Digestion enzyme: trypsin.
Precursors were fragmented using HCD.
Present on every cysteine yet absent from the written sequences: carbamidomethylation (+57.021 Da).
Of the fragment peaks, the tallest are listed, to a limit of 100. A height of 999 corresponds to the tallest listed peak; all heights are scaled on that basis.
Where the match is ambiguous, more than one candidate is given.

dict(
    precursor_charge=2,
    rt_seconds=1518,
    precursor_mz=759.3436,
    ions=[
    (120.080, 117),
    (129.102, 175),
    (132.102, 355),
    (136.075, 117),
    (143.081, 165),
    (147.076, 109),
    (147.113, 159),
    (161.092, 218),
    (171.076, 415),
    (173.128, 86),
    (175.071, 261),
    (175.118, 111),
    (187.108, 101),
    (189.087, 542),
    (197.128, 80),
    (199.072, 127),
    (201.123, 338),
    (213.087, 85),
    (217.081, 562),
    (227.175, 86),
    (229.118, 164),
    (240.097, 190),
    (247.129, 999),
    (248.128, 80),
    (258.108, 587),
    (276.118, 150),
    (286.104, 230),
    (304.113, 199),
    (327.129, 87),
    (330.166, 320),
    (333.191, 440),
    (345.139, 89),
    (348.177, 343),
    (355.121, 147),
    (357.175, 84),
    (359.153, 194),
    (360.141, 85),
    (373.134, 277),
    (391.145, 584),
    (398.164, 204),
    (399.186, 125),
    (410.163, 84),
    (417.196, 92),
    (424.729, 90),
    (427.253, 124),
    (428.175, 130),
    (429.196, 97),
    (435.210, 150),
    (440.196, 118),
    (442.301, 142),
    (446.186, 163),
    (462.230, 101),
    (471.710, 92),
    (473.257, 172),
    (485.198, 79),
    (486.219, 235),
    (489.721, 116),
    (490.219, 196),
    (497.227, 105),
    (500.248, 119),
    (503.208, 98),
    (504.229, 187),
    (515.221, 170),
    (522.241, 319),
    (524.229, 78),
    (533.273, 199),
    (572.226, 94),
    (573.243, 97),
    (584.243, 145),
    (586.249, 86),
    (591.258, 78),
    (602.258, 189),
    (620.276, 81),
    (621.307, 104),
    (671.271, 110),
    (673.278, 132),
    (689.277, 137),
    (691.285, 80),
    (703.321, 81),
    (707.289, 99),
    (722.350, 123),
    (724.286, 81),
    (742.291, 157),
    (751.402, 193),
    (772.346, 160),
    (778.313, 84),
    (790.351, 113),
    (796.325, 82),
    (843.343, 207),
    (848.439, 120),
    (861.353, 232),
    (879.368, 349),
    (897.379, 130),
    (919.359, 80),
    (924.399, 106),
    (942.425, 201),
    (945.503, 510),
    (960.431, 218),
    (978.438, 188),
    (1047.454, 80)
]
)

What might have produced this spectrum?
STSTSSSSATVSSTDL, 0.99

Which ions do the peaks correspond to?
y1 at 132.102 | a2 at 161.092 | b2-H2O at 171.076 | b2 at 189.087 | y2-H2O at 229.118 | y2 at 247.129 | b3-H2O at 258.108 | b3 at 276.118 | internal STD-H2O at 286.104 | internal STD at 304.113 | y3-H2O at 330.166 | y3 at 348.177 | b4-H2O at 359.153 | internal SSTD at 391.145 | y4-H2O at 417.196 | y4 at 435.210 | b5-H2O at 446.186 | y5-H2O at 504.229 | y5 at 522.241 | y6 at 621.307 | b8-H2O at 707.289 | y7 at 722.350 | b9-H2O at 778.313 | b9 at 796.325 | b10-H2O at 879.368 | b10 at 897.379 | b11-H2O at 978.438

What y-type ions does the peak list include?
y1, y2, y3, y4, y5, y6 and y7.

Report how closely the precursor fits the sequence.
Computed m/z 759.3443, giving -0.9 ppm error.